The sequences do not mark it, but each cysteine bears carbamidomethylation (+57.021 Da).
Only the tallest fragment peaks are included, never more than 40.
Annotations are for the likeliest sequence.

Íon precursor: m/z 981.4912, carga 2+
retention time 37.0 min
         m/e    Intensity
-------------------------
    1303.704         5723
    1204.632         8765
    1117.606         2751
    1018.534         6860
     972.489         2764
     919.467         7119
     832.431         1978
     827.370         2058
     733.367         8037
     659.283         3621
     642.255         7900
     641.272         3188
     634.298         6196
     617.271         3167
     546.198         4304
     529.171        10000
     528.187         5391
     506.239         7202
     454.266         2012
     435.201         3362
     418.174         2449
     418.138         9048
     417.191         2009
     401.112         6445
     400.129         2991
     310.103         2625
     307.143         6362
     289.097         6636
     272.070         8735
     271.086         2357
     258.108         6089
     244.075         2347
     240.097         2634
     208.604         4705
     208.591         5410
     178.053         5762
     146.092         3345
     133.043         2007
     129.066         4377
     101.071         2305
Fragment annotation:
307.143 → y2
435.201 → y3
506.239 → y4
634.298 → y5
733.367 → y6
832.431 → y7
919.467 → y8
1018.534 → y9
1117.606 → y10
1204.632 → y11
1303.704 → y12
289.097 → b2
418.138 → b3
546.198 → b4
659.283 → b5
417.191 → y3-18
418.174 → y3-17
617.271 → y5-17
271.086 → b2-18
272.070 → b2-17
400.129 → b3-18
401.112 → b3-17
528.187 → b4-18
529.171 → b4-17
641.272 → b5-18
642.255 → b5-17
827.370 → b7-18
101.071 → a1
972.489 → precursor-18^2+
240.097 → internal-EQ-18
258.108 → internal-EQ
133.043 → imm C(cam)
Peptide call: QCEQIVSVVSVVQAQCK
Probability correct: 99%
Modifications: only the fixed ones | Precursor error: -1.6 ppm | Residues whose order the peaks leave open: Q1-C2, C16-K17

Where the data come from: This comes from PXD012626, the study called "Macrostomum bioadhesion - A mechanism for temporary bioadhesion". Organism(s): Macrostomum lignano. Sample conditions: strain: DV1; material: adhesive footprints. Enzyme used for proteolysis: trypsin. Fragmentation by HCD; spectra measured on Q Exactive.